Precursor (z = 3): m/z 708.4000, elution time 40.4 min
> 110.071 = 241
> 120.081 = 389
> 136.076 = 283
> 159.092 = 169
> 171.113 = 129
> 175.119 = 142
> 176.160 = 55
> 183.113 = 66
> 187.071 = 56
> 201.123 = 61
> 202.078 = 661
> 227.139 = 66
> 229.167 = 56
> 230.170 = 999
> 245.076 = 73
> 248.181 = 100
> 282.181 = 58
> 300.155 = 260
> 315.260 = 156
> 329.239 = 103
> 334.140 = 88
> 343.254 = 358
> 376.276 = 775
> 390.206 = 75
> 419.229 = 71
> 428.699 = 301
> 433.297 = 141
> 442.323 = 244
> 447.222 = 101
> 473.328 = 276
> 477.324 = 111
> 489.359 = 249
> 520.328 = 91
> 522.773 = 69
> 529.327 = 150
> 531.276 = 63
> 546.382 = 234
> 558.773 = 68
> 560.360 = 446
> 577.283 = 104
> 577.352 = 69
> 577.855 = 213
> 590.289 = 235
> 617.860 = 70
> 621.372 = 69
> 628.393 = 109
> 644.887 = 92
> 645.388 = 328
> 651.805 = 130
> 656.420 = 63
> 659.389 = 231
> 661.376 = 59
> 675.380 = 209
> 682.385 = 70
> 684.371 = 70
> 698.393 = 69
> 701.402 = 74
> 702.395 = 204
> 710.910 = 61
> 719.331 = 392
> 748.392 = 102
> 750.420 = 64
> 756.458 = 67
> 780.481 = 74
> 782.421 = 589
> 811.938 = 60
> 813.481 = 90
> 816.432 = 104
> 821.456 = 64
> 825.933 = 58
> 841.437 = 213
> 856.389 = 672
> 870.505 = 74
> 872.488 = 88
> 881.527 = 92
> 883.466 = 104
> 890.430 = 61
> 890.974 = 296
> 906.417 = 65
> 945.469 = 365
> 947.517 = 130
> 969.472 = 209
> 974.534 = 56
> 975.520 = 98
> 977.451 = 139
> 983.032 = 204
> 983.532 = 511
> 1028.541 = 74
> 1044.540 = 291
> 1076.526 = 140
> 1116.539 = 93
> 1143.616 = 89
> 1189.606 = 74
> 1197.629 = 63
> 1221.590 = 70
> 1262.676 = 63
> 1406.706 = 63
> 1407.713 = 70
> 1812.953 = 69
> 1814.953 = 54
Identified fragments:
376.276,y_1
473.328,y_2
560.360,y_3
883.466,y_6
1197.629,y_10
684.371,y_12(2+)
748.392,y_13(2+)
841.437,y_14(2+)
890.974,y_15(2+)
343.254,b_1
442.323,b_2
756.458,b_4
813.481,b_5
390.206,y_5-NH3(2+)
315.260,a_1
702.395,precursor-H2O(3+)
159.092,immonium W
230.170,intact tag
Assignment: (tmt)-LVWQGIGSGISVDSPK(tmt) with a sodium ion in place of a proton (+21.982 Da); the site is not settled (0.90)

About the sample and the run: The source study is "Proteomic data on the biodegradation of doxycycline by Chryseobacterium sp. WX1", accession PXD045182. The sample analysed here came from Chryseobacterium sp. P567. Conditions of this sample: strain: WX1; material: cells; time: 24 h; medium: doxycycline degradation medium. Digestion was done with trypsin. Measured on Orbitrap Exploris 480 (HCD).